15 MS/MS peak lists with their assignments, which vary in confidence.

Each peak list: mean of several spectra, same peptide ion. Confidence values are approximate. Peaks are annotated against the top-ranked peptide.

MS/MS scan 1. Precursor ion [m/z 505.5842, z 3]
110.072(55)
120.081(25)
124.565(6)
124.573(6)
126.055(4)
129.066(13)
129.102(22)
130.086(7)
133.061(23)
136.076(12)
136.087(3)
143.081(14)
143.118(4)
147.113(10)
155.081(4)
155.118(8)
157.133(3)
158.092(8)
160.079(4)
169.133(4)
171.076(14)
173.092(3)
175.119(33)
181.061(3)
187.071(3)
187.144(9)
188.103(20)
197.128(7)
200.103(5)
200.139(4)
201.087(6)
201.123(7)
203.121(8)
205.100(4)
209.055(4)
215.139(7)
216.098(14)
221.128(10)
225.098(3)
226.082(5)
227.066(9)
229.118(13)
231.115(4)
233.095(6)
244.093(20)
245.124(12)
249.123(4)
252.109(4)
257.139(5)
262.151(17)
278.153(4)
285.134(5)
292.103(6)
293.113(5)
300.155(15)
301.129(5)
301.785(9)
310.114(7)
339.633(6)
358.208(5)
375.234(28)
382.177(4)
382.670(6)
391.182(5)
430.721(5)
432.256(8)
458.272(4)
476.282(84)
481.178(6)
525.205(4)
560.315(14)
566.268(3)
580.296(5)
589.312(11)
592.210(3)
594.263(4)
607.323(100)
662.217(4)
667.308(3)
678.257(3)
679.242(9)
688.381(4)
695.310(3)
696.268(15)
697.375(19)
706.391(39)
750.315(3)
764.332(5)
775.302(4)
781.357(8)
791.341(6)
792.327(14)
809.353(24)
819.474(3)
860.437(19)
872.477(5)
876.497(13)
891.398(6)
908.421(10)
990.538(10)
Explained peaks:
y1 175.119
y2 262.151
y3 375.234
y4 476.282
y5 607.323
y6 706.391
y7 819.474
y8 876.497
y9 990.538
b2 216.098
b5 525.205
b7 696.268
b8 809.353
b9 908.421
y1-NH3 158.092
y3-NH3 358.208
y4-H2O 458.272
y5-H2O 589.312
y6-H2O 688.381
b7-H2O 678.257
b7-NH3 679.242
b7-H2O^2+ 339.633
b8-H2O 791.341
b8-NH3 792.327
b9-NH3 891.398
a2 188.103
a3 245.124
a8 781.357
internal TL-CO 187.144
internal TL-H2O 197.128
internal LS 201.123
internal VM-CO 203.121
internal MT-CO 205.100
internal TL 215.139
internal VM 231.115
internal MT 233.095
internal HN 252.109
internal GDH 310.114
H immonium 110.072
Shortlist:
1. NTGDHNGLVMTLSR [99%]

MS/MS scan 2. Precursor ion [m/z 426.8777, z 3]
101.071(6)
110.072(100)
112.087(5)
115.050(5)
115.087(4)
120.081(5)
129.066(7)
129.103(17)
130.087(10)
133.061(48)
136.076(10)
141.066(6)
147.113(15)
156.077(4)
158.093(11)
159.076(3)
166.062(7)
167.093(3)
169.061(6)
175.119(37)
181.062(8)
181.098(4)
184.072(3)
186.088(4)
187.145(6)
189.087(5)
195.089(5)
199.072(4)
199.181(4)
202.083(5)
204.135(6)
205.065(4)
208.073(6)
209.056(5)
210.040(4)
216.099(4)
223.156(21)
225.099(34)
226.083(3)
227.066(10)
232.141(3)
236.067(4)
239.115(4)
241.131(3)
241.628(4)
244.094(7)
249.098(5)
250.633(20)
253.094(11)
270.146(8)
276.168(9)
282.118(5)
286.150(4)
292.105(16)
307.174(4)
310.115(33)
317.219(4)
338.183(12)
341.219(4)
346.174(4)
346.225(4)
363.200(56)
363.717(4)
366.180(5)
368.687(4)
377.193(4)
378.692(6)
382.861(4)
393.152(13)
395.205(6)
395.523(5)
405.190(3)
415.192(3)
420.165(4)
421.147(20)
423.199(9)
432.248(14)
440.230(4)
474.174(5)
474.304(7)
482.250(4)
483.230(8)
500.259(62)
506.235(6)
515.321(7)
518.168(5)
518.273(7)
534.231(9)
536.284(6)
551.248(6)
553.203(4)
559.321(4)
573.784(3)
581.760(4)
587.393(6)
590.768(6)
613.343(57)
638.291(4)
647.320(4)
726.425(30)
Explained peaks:
y1 175.119
y2 276.168
y3 363.200
y4 500.259
y4^2+ 250.633
y5 613.343
y5^2+ 307.174
y6 726.425
y6^2+ 363.717
y7^2+ 432.248
y9^2+ 518.273
b2 244.094
b5 553.203
y1-NH3 158.093
y3-NH3 346.174
y4-H2O 482.250
y4-NH3 483.230
y4-H2O^2+ 241.628
y10-NH3^2+ 573.784
b2-H2O 226.083
b2-NH3 227.066
a2 216.099
internal QG 186.088
internal ST 189.087
internal HS 225.099
internal DH 253.094
internal GDH 310.115
internal LHS 338.183
internal DHL 366.180
internal GDHL 423.199
Q immonium 101.071
H immonium 110.072
R-NH3 immonium 112.087
Shortlist:
1. N[+0.9840]QGDHLLHSTR [99%]

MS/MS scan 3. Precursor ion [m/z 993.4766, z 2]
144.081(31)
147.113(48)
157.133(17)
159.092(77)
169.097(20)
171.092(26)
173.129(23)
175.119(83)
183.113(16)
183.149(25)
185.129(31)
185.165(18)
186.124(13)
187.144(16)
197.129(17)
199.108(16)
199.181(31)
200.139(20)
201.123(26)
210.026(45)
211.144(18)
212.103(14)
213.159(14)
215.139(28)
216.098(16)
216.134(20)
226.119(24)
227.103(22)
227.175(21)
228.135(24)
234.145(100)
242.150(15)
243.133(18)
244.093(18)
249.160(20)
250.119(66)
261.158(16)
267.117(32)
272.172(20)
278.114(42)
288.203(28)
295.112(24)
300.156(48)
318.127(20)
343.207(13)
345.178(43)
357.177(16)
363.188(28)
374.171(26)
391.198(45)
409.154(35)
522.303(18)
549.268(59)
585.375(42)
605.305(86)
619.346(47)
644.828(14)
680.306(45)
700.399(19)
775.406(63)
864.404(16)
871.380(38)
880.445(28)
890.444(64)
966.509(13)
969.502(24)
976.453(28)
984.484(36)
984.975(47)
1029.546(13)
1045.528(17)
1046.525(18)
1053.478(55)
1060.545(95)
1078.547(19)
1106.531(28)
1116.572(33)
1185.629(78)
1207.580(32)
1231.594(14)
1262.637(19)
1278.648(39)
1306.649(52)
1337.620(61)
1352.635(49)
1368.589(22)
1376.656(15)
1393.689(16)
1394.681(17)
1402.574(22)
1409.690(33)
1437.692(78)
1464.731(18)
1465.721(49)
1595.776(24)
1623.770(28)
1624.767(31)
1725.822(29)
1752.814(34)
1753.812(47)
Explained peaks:
y1 147.113
y2 234.145
y3 363.188
y4 549.268
y5 680.306
y10 1278.648
y11 1393.689
y12 1464.731
b2 295.112
b3 409.154
b7 864.404
b9 1106.531
b10 1207.580
b11 1306.649
b12 1437.692
b13 1623.770
b14 1752.814
y2-H2O 216.134
y3-H2O 345.178
y11-NH3 1376.656
b11-H2O^2+ 644.828
a2 267.117
a9 1078.547
a12 1409.690
a13 1595.776
internal IAD 300.156
internal YNI 391.198
W immonium 159.092
y11 M+1 1394.681
b13 M+1 1624.767
b14 M+1 1753.812
Shortlist:
1. MYNIADRLETVMWESK [99%]

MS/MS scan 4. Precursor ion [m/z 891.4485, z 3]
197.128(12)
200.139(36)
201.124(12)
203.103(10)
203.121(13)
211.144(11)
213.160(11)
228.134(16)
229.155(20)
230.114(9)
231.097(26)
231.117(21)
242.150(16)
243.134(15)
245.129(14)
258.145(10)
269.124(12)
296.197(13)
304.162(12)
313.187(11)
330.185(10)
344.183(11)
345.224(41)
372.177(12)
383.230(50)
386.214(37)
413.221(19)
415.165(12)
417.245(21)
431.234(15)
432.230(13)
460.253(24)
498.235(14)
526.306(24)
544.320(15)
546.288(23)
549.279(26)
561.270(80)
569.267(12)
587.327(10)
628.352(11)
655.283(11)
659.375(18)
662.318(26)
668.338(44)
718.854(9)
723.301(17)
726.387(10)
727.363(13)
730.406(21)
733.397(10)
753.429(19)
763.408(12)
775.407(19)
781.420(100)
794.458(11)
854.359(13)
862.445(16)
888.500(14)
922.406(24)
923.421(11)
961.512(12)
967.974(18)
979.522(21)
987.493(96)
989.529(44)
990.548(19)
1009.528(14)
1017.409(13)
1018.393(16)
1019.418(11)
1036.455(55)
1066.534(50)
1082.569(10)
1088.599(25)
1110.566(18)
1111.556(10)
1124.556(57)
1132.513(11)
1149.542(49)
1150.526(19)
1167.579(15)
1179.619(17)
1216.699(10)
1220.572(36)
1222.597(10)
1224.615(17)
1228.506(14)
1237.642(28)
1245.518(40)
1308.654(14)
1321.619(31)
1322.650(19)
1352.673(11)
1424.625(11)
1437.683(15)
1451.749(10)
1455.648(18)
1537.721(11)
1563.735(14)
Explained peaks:
y5 561.270
y6 662.318
y7 775.407
y9 989.529
y10 1088.599
y11 1216.699
b2 228.134
b8 1018.393
y2-H2O 258.145
b10-H2O 1228.506
b20-H2O^2+ 1124.556
a2 200.139
y9 M+1 990.548
Shortlist:
1. NIDN[+0.9840]EHMYLDPIKVTLLTPGMEK [80%]
2. N[+0.9840]IDNEHMYLDPIKVTLLTPGMEK [10%]
Too few site-determining ions to place the modification firmly.

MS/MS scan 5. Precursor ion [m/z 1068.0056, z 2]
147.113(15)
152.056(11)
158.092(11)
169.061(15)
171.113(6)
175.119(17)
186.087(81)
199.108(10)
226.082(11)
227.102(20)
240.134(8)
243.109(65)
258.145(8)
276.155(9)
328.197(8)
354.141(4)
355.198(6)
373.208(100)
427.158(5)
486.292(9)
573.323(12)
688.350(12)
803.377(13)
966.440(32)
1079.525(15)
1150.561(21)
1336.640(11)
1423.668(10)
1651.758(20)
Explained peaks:
y1 147.113
y2 276.155
y3 373.208
y4 486.292
y5 573.323
y6 688.350
y7 803.377
y8 966.440
y9 1079.525
y10 1150.561
y11 1336.640
y12 1423.668
y15 1651.758
b2 186.087
b3 243.109
y2-H2O 258.145
y3-H2O 355.198
b2-NH3 169.061
b3-NH3 226.082
a2 158.092
internal GL 171.113
internal PE-CO 199.108
internal PE 227.102
Shortlist:
1. NAGLQGGNSWAIYDDSLPEK [99%]

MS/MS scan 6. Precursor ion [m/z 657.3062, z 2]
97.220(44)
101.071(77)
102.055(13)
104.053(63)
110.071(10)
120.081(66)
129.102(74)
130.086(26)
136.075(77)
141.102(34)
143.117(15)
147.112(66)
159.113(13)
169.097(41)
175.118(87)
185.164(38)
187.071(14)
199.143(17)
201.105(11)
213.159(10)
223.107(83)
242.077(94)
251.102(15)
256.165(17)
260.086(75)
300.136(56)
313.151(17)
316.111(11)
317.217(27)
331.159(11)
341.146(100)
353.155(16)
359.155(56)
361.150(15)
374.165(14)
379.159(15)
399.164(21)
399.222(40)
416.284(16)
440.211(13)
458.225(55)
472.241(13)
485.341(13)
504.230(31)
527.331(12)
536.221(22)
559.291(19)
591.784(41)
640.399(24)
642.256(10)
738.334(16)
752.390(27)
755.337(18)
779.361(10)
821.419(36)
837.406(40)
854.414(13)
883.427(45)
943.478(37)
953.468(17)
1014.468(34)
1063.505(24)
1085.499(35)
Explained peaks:
y1 147.112
y7 752.390
y8 883.427
y9 1014.468
y10 1085.499
y11^2+ 591.784
b3 300.136
y1-H2O 129.102
y1-NH3 130.086
a2 201.105
internal NYT-H2O 361.150
internal NYT 379.159
M immonium 104.053
Y immonium 136.075
Shortlist:
1. MPAMMNYTAGVK [99%]

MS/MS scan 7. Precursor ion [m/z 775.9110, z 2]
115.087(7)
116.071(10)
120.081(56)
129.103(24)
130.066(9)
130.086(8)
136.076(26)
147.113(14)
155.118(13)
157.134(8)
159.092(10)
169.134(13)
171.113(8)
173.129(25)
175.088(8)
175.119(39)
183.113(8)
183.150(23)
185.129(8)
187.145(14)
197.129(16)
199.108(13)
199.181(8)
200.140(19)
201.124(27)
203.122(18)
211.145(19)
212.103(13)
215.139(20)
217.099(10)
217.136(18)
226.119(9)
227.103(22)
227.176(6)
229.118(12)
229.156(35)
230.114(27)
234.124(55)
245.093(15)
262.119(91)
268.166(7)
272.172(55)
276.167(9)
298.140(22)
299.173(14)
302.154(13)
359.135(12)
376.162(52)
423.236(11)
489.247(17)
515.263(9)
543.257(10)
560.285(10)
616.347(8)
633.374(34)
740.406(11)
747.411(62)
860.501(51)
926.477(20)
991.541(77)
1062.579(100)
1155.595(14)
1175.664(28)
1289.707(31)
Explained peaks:
y1 175.119
y2 276.167
y3 423.236
y5 633.374
y6 747.411
y7 860.501
y8 991.541
y9 1062.579
y10 1175.664
y11 1289.707
b2 262.119
b3 376.162
b4 489.247
b5 560.285
y5-NH3 616.347
b2-NH3 245.093
b3-NH3 359.135
b5-NH3 543.257
a2 234.124
internal LA-CO 157.134
internal PI-CO 183.150
internal LA 185.129
internal PI 211.145
internal NP 212.103
internal NLA 299.173
F immonium 120.081
Shortlist:
1. NFNLAMINPIFTR [99%]

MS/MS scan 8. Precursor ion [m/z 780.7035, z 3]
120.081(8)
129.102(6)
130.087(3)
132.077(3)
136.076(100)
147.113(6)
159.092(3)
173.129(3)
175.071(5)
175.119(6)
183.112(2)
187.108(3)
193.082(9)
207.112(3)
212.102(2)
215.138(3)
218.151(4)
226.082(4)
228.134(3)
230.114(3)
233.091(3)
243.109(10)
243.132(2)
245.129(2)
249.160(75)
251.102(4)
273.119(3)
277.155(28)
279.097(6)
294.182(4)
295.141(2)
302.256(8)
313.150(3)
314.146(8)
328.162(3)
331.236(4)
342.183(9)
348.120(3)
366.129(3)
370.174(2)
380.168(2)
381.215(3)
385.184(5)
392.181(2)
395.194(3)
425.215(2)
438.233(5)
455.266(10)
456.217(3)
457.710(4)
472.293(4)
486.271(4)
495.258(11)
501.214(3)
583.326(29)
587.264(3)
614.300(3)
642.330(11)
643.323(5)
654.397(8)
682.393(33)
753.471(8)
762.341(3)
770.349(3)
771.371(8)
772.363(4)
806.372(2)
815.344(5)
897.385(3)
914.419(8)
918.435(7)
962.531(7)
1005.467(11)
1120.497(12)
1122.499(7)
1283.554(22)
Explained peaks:
y2 193.082
y8 806.372
b2 243.109
b3 314.146
b4 385.184
b5 456.217
b6 587.264
b9 815.344
b10 914.419
y2-H2O 175.071
b2-NH3 226.082
b10-NH3 897.385
internal SQG 273.119
internal PSQ-H2O 295.141
internal PSQ 313.150
internal GGNV 328.162
internal QAAA 342.183
internal PSQG 370.174
internal PSQGM 501.214
internal PSQGML 614.300
Y immonium 136.076
Shortlist:
1. NQAAAMGGNVIYGISSPSQGMLSS [90%]

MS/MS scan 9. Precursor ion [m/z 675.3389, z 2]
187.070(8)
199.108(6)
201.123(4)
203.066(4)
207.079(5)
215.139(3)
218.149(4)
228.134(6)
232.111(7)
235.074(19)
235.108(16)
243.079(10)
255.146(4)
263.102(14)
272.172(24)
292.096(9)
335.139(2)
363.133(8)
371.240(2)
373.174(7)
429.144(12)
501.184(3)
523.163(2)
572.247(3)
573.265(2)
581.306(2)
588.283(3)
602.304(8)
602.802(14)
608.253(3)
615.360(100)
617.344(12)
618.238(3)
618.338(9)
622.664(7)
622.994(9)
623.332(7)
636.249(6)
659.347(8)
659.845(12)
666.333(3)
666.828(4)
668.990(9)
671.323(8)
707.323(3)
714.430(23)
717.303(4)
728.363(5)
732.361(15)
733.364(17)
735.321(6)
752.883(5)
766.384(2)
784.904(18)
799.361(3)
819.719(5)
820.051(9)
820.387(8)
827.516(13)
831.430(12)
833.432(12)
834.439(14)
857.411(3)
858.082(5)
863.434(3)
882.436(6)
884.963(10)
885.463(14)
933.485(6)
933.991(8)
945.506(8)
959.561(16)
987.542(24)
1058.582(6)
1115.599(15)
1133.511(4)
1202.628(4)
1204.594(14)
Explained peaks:
y2 272.172
y3 371.240
y5 615.360
y6 714.430
y7 827.516
y8 987.542
y9 1058.582
y10 1115.599
y11 1202.628
b2 235.074
b3 292.096
b4 363.133
b5 523.163
b6 636.249
b7 735.321
y2-NH3 255.146
b6-CH4SO 572.247
b6-H2O 618.238
b7-CH4SO 671.323
b7-H2O 717.303
a2 207.079
a4 335.139
a6 608.253
a7 707.323
precursor-H2O^2+ 666.333
precursor-NH3^2+ 666.828
Shortlist:
1. M[+15.9949]SGAC[+57.0215]LVPFVPR [99%]

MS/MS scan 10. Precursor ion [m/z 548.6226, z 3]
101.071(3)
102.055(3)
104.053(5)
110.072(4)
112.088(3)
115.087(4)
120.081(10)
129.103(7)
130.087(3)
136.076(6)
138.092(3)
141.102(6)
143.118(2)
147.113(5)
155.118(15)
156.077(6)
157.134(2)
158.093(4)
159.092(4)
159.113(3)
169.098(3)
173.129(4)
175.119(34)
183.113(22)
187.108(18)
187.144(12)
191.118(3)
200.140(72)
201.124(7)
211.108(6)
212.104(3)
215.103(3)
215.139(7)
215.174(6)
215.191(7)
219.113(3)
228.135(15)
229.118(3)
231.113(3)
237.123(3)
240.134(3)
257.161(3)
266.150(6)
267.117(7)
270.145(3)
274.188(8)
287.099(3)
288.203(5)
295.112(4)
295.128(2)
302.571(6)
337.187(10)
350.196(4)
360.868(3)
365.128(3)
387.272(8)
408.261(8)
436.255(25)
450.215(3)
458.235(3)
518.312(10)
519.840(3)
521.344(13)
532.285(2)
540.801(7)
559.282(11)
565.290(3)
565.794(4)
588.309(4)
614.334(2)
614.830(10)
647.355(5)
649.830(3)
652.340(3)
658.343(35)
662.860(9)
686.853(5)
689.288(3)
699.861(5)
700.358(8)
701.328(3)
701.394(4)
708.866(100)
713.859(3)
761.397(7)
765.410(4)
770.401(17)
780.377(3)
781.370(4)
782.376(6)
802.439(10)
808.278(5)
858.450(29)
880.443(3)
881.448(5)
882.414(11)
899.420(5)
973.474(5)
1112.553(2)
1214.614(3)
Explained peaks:
y1 175.119
y2 274.188
y3 387.272
y4 518.312
y5 647.355
y6 761.397
y7 858.450
y8 973.474
y9^2+ 565.290
y10^2+ 614.830
y11^2+ 658.343
y12^2+ 708.866
y13^2+ 765.410
b2 228.135
y1-NH3 158.093
y2-NH3 257.161
y9-NH3 1112.553
y11-NH3^2+ 649.830
y12-H2O^2+ 699.861
y12-NH3^2+ 700.358
b2-NH3 211.108
a2 200.140
internal SV-CO 159.113
internal SV-H2O 169.098
internal SV 187.108
internal LT-CO 187.144
internal PN 212.104
internal LT 215.139
internal SVRD 458.235
E immonium 102.055
M immonium 104.053
R-NH3 immonium 112.088
y9^2+ M+1 565.794
Shortlist:
1. NLTSVRDPNEMLVR [99%]

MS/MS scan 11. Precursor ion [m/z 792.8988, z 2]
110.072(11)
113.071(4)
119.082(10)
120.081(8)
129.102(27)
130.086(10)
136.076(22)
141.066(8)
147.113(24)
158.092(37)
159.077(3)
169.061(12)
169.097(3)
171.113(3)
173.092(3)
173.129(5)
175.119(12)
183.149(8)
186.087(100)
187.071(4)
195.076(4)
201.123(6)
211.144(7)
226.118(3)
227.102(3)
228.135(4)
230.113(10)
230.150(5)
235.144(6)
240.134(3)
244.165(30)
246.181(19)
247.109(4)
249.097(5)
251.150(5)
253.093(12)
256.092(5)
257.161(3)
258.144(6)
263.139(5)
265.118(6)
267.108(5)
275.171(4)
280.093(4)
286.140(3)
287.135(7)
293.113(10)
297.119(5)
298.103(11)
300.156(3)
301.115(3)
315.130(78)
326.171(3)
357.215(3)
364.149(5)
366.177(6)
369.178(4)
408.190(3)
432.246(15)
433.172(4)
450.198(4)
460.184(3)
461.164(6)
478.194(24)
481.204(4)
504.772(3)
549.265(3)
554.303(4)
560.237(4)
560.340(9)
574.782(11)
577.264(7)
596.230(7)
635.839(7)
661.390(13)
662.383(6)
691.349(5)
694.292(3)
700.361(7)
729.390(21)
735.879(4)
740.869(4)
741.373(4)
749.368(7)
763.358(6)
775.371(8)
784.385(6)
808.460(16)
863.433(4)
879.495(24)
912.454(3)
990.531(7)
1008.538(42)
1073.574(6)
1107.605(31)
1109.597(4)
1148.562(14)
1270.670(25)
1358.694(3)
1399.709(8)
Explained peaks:
y1 147.113
y2 246.181
y4 432.246
y5 560.340
y6 661.390
y7 808.460
y8 879.495
y9 1008.538
y9^2+ 504.772
y10 1107.605
y10^2+ 554.303
y11 1270.670
y11^2+ 635.839
y12 1399.709
y12^2+ 700.361
y13^2+ 735.879
b2 186.087
b3 315.130
b4 478.194
b5 577.264
y1-H2O 129.102
y1-NH3 130.086
y3-H2O 357.215
y9-H2O 990.531
y12-H2O^2+ 691.349
b2-NH3 169.061
b3-H2O 297.119
b3-NH3 298.103
b4-H2O 460.184
b4-NH3 461.164
b5-NH3 560.237
a2 158.092
a3 287.135
a4 450.198
a5 549.265
precursor-NH3^2+ 784.385
internal GE-CO 159.077
internal GE 187.071
internal TK 230.150
internal YV-CO 235.144
internal YV 263.139
internal EY-CO 265.118
internal GEV 286.140
internal EY 293.113
internal VEA 300.156
internal AEY 364.149
F immonium 120.081
Y immonium 136.076
y6 M+1 662.383
Shortlist:
1. NAEYVEAFTKGEVK [99%]

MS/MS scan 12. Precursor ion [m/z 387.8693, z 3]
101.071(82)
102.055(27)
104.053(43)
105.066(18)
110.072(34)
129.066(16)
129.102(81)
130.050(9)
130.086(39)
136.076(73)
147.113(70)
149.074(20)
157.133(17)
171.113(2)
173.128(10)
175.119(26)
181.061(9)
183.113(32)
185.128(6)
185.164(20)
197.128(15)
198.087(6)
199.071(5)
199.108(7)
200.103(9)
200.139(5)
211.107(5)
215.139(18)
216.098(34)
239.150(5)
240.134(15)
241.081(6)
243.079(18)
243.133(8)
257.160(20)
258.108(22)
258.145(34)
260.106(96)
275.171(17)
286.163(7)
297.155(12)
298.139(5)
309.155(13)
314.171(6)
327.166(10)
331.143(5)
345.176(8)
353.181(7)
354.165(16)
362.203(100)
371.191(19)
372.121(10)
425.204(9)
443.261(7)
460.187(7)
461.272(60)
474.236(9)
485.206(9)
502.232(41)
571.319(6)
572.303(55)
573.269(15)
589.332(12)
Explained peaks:
y1 147.113
y2 275.171
y3 362.203
y4 461.272
y5 589.332
b2 260.106
b4 502.232
b5 573.269
y1-H2O 129.102
y1-NH3 130.086
y2-H2O 257.160
y2-NH3 258.145
y3-NH3 345.176
y4-H2O 443.261
y5-H2O 571.319
y5-NH3 572.303
y5-H2O^2+ 286.163
b2-NH3 243.079
b3-NH3 372.121
b4-NH3 485.206
a4 474.236
internal LA-CO 157.133
internal LA 185.128
internal SQ-H2O 198.087
internal AQ 200.103
internal EL-CO 215.139
internal SQ 216.098
internal EL 243.133
internal QE 258.108
internal ELA 314.171
internal QEL-H2O 353.181
internal QEL 371.191
Q immonium 101.071
E immonium 102.055
M immonium 104.053
Shortlist:
1. MQELAQVSQK [99%]

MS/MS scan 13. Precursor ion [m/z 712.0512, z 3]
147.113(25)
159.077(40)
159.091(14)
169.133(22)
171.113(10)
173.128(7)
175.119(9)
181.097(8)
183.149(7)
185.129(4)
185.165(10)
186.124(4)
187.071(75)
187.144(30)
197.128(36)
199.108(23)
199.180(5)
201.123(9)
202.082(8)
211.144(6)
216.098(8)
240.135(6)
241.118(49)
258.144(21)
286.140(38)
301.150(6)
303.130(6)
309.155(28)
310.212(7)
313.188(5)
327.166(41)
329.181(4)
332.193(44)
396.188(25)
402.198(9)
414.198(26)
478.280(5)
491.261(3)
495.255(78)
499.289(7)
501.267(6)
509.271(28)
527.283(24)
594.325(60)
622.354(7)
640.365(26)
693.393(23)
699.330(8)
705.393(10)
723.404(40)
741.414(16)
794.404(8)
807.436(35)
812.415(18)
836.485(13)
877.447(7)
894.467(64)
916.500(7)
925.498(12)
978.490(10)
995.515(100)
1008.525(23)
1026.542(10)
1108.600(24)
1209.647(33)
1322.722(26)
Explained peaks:
y1 147.113
y3 332.193
y4 495.255
y5 594.325
y6 693.393
y7 807.436
y8 894.467
y9 995.515
y10 1108.600
y11 1209.647
y12 1322.722
b2 187.071
b3 286.140
b7 699.330
b8 812.415
b9 925.498
b10 1026.542
y8-NH3 877.447
y9-NH3 978.490
y17-NH3^2+ 916.500
b8-H2O 794.404
a2 159.077
a3 258.144
internal VP-CO 169.133
internal AV 171.113
internal SI-CO 173.128
internal PT-H2O 181.097
internal VP 197.128
internal PT 199.108
internal SI 201.123
internal SN 202.082
internal QS 216.098
internal SNV 301.150
internal TSN 303.130
internal PTQ-H2O 309.155
internal NVV 313.188
internal PTQ 327.166
internal QSI 329.181
internal TSNV 402.198
internal PTQS 414.198
internal PTQSI 527.283
internal PTQSIL 640.365
Shortlist:
1. N[+0.9840]AVPTQSILTITSNVVYGQK [99%]

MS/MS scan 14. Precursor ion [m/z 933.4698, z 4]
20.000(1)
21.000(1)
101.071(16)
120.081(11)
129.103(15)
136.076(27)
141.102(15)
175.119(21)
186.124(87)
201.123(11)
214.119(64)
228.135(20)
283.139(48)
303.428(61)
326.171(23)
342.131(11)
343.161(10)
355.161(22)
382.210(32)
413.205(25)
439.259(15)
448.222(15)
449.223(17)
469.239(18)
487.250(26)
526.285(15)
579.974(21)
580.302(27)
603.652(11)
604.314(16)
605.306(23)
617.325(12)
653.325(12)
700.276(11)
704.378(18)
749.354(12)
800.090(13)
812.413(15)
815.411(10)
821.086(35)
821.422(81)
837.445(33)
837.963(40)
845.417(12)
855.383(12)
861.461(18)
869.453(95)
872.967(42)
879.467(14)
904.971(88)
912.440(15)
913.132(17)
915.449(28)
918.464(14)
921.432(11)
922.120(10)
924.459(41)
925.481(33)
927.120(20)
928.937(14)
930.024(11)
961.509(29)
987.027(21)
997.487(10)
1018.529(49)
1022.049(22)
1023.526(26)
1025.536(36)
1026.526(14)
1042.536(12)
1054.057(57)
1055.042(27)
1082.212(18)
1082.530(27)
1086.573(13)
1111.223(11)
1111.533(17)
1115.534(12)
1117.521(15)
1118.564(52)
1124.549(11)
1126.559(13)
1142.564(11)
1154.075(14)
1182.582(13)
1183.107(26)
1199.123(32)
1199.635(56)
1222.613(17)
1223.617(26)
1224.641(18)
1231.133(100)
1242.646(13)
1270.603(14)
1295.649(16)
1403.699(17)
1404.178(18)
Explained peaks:
y1 175.119
y15^2+ 869.453
y15^3+ 579.974
y16^2+ 904.971
y16^3+ 603.652
y17^2+ 961.509
y18^2+ 1018.529
y19^2+ 1054.057
y20^2+ 1118.564
y21^2+ 1154.075
y22^2+ 1182.582
y23^2+ 1231.133
y23^3+ 821.086
y26^2+ 1403.699
y30^3+ 1082.212
y31^3+ 1111.223
b2 214.119
b5 487.250
b8 812.413
b9 925.481
b11 1142.564
b12 1270.603
y15-CH4SO^2+ 837.445
y16-CH4SO^2+ 872.967
y19-CH4SO^2+ 1022.049
y20-CH4SO^2+ 1086.573
y23-CH4SO^2+ 1199.123
y23-NH3^2+ 1222.613
b3-H2O 283.139
b4-H2O 382.210
b5-H2O 469.239
b11-H2O 1124.549
a2 186.124
internal NI 228.135
internal PID 326.171
internal PGAE 355.161
internal SPID 413.205
internal PIDI 439.259
Q immonium 101.071
y15^3+ M+1 580.302
y23^3+ M+1 821.422
y30^3+ M+1 1082.530
y23-CH4SO^2+ M+1 1199.635
y26^2+ M+1 1404.178
Shortlist:
1. NVSVSPIDIGC[+57.0215]QPGAEANIAPM[+15.9949]C[+57.0215]LLANVAHANRVR [90%]

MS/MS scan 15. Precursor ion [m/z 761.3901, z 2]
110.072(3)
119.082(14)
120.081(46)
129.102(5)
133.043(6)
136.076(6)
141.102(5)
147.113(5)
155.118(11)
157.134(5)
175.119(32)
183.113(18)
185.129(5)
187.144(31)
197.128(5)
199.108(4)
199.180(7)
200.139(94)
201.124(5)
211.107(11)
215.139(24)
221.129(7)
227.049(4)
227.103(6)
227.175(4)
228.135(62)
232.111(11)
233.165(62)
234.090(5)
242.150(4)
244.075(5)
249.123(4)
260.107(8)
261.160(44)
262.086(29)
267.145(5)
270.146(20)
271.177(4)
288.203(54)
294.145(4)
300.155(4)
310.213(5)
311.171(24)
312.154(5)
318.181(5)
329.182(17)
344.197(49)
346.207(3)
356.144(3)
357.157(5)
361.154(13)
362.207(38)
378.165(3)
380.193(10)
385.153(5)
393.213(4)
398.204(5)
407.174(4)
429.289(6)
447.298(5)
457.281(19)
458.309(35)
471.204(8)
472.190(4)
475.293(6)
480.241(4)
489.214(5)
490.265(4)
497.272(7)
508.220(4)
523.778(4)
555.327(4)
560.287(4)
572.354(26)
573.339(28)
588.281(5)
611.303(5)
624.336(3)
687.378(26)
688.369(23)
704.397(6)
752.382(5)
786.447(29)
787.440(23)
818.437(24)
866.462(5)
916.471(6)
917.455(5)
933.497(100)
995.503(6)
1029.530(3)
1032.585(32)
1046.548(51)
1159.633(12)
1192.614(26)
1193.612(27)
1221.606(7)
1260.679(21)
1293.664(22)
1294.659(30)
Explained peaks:
y1 175.119
y2 288.203
y4 458.309
y5 573.339
y6 688.369
y7 787.440
y10 1193.612
y11 1294.659
b2 228.135
b3 329.182
b4 489.214
b5 588.281
y2-NH3 271.177
b2-NH3 211.107
b3-H2O 311.171
b3-NH3 312.154
b4-H2O 471.204
b4-NH3 472.190
a2 200.139
a5 560.287
precursor-H2O^2+ 752.382
internal VFV 346.207
internal TC[+57.0215]V 361.154
internal C[+57.0215]VF 407.174
internal TC[+57.0215]VF 508.220
F immonium 120.081
C(cam) immonium 133.043
Shortlist:
1. NLTC[+57.0215]VFVDN[+0.9840]GLLR [99%]

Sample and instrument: Sample organism: Escherichia coli. Fragmentation method: HCD.